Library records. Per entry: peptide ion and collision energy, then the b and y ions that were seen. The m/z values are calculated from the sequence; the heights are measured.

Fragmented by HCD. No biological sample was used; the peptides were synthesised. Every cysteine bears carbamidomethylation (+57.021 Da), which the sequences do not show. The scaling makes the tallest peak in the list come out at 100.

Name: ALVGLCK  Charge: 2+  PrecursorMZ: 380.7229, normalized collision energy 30
147.113 5 y1
185.128 52 b2
288.662 4 y5^2
307.143 61 y2
420.228 13 y3
477.249 79 y4
576.317 100 y5
689.401 5 y6

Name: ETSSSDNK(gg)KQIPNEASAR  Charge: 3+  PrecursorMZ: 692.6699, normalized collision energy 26
175.119 1 y1
231.098 6 b2
318.130 1 b3
333.188 1 y3
372.685 31 y7^2
404.225 3 y4
429.227 2 y8^2
533.268 2 y5
546.252 1 b9^2
557.304 4 y10^2
610.281 7 b10^2
647.311 6 y6
666.823 21 b11^2
678.373 3 y11^2
735.395 9 y12^2
744.363 100 y7
792.908 8 y13^2
836.424 14 y14^2
857.448 8 y8
879.940 15 y15^2
923.456 36 y16^2
963.401 1 b8
973.980 2 y17^2
985.506 4 y9
1091.496 1 b9
1332.639 4 b11

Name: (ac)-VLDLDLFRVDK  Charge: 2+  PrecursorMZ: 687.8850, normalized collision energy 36
147.113 12 y1
255.170 33 b2
262.140 8 y2
361.208 5 y3
370.197 39 b3
389.235 13 y6^2
446.748 14 y7^2
483.281 4 b4
503.290 33 y8^2
517.309 9 y4
560.803 13 y9^2
598.308 1 b5
617.346 22 y10^2
664.378 28 y5
777.462 52 y6
892.489 100 y7
1005.573 34 y8
1014.562 4 b8
1113.630 1 b9
1120.600 39 y9
1228.657 5 b10
1233.684 11 y10

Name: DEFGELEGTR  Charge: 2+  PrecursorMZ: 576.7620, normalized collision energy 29
175.119 4 y1
245.077 70 b2
276.167 2 y2
333.188 23 y3
392.145 6 b3
449.167 5 b4
454.727 15 y8^2
462.231 29 y4
575.315 45 y5
578.209 3 b5
704.357 22 y6
761.379 100 y7
908.447 71 y8

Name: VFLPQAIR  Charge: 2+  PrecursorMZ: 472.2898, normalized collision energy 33
175.119 5 y1
247.144 41 b2
288.203 1 y2
292.679 29 y5^2
349.221 3 y6^2
359.240 5 y3
360.228 1 b3
487.299 8 y4
584.352 100 y5
697.436 32 y6
844.504 10 y7

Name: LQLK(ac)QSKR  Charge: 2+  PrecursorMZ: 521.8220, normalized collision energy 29
175.119 14 y1
242.150 55 b2
303.214 4 y2
344.709 3 y5^2
355.234 8 b3
390.246 11 y3
401.251 26 y6^2
465.280 26 y7^2
518.305 25 y4
525.340 5 b4
688.410 35 y5
801.494 100 y6
929.553 6 y7

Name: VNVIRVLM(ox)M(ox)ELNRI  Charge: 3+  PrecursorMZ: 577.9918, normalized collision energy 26
132.102 3 y1
214.119 43 b2
288.203 1 y2
291.690 1 b5^2
313.187 11 b3
396.208 4 y6^2
397.766 2 b7^2
402.246 8 y3
469.725 6 y7^2
471.284 6 b8^2
515.330 11 y4
526.267 3 y8^2
544.801 4 b9^2
575.802 2 y9^2
582.372 2 b5
609.323 4 b10^2
644.373 6 y5
653.852 31 y10^2
681.441 3 b6
710.394 76 y11^2
759.928 100 y12^2
791.408 10 y6
794.525 5 b7
816.950 57 y13^2
938.443 4 y7
941.560 4 b8

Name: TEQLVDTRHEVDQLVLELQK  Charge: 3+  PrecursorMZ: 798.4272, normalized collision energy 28
147.113 100 y1
231.098 40 b2
359.156 80 b3
472.240 60 b4
605.297 40 b10^2
712.344 60 b12^2
729.451 20 y6
776.374 40 b13^2
832.916 60 b14^2
854.473 60 y14^2
882.450 60 b15^2
911.987 60 y15^2
961.521 80 y16^2
1003.513 40 b17^2
1018.063 60 y17^2
1082.092 40 y18^2

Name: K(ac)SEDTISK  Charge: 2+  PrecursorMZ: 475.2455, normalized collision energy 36
147.113 55 y1
234.145 100 y2
258.145 31 b2
347.229 21 y3
387.187 9 b3
448.277 25 y4
502.214 12 b4
563.304 24 y5
603.262 9 b5
692.346 29 y6
779.378 79 y7

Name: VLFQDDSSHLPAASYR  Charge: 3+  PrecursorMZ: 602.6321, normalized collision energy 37
175.119 15 y1
213.160 16 b2
332.674 3 y6^2
338.182 4 y2
425.214 6 y3
457.746 2 y8^2
488.287 11 b4
496.251 5 y4
567.289 7 y5
602.291 5 y11^2
659.805 7 y12^2
664.341 100 y6
723.834 3 y13^2
777.425 19 y7
797.368 8 y14^2
914.484 9 y8
1001.516 6 y9
1088.548 5 y10
1203.575 4 y11
1318.602 7 y12

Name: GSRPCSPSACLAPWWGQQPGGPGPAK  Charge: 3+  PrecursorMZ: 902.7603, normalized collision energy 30
147.113 6 y1
301.162 6 b3
315.203 3 y3
450.703 3 b9^2
469.277 18 y5
526.298 11 y6
530.719 14 b10^2
583.320 6 y7
587.261 12 b11^2
590.299 3 y12^2
622.779 12 b12^2
645.277 8 b6
680.373 100 y8
683.339 6 y13^2
731.865 33 y14^2
764.345 2 b14^2
767.383 3 y15^2
808.431 9 y9
829.362 6 b8
857.385 3 b15^2
900.399 12 b9
903.941 36 y17^2
936.490 6 y10
993.511 56 y11
1060.430 12 b10
1062.481 3 b19^2
1173.514 8 b11
1179.591 33 y12
1244.551 64 b12
1365.670 3 y13
1462.723 32 y14
1527.683 3 b14

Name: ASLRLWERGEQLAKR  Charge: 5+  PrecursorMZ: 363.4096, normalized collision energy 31
152.111 1 y2^2
159.076 5 b2
175.119 55 y1
187.629 8 y3^2
214.634 1 b4^2
244.171 5 y4^2
303.214 46 y2
319.858 2 y8^3
362.872 2 y9^3
374.251 100 y3
401.233 3 y7^2
428.262 3 b4
462.593 2 y11^3
479.283 3 y8^2
487.335 21 y4
506.788 8 b8^2
514.627 7 y12^3
535.299 10 b9^2
543.804 8 y9^2
546.974 8 b14^3
552.322 8 y13^3
599.820 1 b10^2
636.844 7 y10^2
693.386 2 y11^2
801.458 1 y7

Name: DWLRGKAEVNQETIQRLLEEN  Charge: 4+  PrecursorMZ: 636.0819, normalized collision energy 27
133.061 78 y1
262.103 9 y2
302.114 2 b2
391.146 10 y3
433.226 2 b11^3
476.241 2 b12^3
478.751 2 b8^2
507.783 2 y8^2
509.923 5 b13^3
528.285 5 b9^2
571.299 2 b4
585.307 9 b10^2
622.828 1 y10^2
642.338 30 b16^3
649.336 15 b11^2
680.032 60 b17^3
713.857 17 b12^2
717.727 63 b18^3
760.741 100 b19^3
764.381 21 b13^2
773.415 5 y6
803.756 77 b20^3
820.923 4 b14^2
901.474 12 y7
963.003 2 b16^2
1014.558 4 y8
1019.545 5 b17^2
1055.563 2 b9
1076.087 2 b18^2
1140.608 2 b19^2

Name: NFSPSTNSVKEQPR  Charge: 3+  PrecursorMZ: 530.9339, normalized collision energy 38
175.119 15 y1
262.119 64 b2
272.172 43 y2
329.188 10 y5^2
349.151 16 b3
378.722 2 y6^2
400.230 42 y3
422.238 9 y7^2
479.259 19 y8^2
529.273 71 y4
529.783 36 y9^2
573.299 59 y10^2
621.826 87 y11^2
657.368 100 y5
665.341 34 y12^2
756.436 40 y6
843.468 59 y7
957.511 51 y8
1058.559 34 y9
1145.591 45 y10